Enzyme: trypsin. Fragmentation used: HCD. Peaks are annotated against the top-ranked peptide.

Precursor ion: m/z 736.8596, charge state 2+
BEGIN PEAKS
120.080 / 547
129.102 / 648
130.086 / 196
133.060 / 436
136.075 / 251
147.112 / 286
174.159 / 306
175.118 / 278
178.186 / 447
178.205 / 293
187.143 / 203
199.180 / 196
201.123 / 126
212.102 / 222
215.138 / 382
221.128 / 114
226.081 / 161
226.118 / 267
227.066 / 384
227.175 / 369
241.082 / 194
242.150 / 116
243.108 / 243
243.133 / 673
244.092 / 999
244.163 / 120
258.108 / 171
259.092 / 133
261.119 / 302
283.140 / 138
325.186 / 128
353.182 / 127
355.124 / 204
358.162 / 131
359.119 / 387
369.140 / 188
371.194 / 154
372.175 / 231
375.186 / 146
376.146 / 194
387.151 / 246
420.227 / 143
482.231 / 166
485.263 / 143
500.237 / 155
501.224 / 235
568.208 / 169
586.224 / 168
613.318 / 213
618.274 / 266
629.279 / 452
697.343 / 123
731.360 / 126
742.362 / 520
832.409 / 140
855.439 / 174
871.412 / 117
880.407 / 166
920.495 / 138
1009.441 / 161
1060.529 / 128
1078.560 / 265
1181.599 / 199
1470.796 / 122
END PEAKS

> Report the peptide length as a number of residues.
It has 12 residues.

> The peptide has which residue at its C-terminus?
Asparagine [N].

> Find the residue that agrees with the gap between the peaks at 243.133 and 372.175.
A gap of 129.042 fits glutamate (E), residue mass 129.043.

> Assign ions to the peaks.
y1 +N (133.060), y2 +Q (261.119), y3 +D (376.146), y5 +LE (618.274), y6 +I (731.360), b2 +LE (243.133), b3 +E (372.175), b4 +E (501.224), b5 +Q (629.279), b6 +I (742.362), b7 +I (855.439), y2-H2O (243.108), y2-NH3 (244.092), y3-NH3 (359.119), a2 (215.138), EQI-H2O internal (353.182), LED internal (358.162), EEQ-H2O internal (369.140), EQI internal (371.194), EEQ internal (387.151), EEQI internal (500.237)

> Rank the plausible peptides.
LEEEQIILEDQN
Estimated probability: 99%

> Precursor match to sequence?
The computed m/z is 736.8594; the error is therefore +0.3 ppm.

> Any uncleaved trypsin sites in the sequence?
No.

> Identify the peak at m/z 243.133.
m/z 243.133 = b2; the first 2 residues (LE), charge 1+.

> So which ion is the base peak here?
That's y2-NH3 at m/z 244.092, in other words the last 2 residues (QN), charge 1+ after loss of ammonia.